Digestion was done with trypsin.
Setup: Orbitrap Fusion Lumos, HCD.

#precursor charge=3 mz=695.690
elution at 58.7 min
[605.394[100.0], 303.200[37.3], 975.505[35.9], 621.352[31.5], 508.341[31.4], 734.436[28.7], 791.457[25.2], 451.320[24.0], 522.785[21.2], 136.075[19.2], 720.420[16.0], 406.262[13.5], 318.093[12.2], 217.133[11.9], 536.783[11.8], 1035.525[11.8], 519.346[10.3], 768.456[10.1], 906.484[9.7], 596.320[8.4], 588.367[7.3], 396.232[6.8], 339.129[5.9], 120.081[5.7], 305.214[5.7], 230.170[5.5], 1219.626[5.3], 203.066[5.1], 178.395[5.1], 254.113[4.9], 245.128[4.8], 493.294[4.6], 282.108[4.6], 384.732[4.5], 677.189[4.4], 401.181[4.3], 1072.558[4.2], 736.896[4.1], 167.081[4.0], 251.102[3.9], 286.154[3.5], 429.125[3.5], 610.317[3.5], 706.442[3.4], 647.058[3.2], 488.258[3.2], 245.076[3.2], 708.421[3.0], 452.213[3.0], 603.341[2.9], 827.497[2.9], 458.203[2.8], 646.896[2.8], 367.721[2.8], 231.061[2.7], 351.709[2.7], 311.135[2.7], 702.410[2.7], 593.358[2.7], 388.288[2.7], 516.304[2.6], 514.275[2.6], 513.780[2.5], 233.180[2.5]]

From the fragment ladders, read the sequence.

For precursor m/z 695.690 and charge 3+: neutral mass 2084.048 Da.

With water plus a proton (19.018) as the starting point, the y ladder from the C-terminus reads:
y1 451.320: +432.302 = K(+304.21)
y2 508.341: +57.021 = G
y3 605.394: +97.053 = P
y4 768.456: +163.062 = Y
Step from the final y ion to the whole peptide (MH+): 1316.60 = a gap (residues unknown)

Starting from a proton (1.007), the b series reads from the N-terminus:
b1 406.262: +405.255 = T with the terminal +304.21
b2 493.294: +87.032 = S
b3 621.352: +128.058 = Q
b4 734.436: +113.084 = L/I
b5 791.457: +57.021 = G
b6 906.484: +115.027 = D

From b 906.484, y 768.456 and the neutral mass: 411.12 = a gap (residues unknown)

These singly charged ions give only part of the sequence: (+304.21)-TSQLGD<gap 411.12>YPGK(+304.21). L stands for leucine or isoleucine, which have the same mass.

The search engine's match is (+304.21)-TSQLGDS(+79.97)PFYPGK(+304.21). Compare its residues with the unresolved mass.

The gap of 411.12 is S(+79.97)PF, calculated 411.120.
The peptide's calculated mass is 2084.048 Da.

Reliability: confident
Matched peaks: y(1) = 451.32 | y(2) = 508.34 | y(3) = 605.39 | y(3)++ = 303.20 | y(4) = 768.46 | y(4)++ = 384.73 | b(1) = 406.26 | b(2) = 493.29 | b(3) = 621.35 | b(4) = 734.44 | b(5) = 791.46 | b(6) = 906.48 | y(3)-NH3 = 588.37 | b(3)-H2O = 603.34 | b(7)-H3PO4 = 975.51 | b(8)-H3PO4 = 1072.56 | b(9)-H3PO4 = 1219.63 | a(3) = 593.36 | a(4) = 706.44 | int. PF-CO = 217.13 | int. PF = 245.13 | immonium F = 120.08 | immonium Y = 136.08 | tag ion = 305.21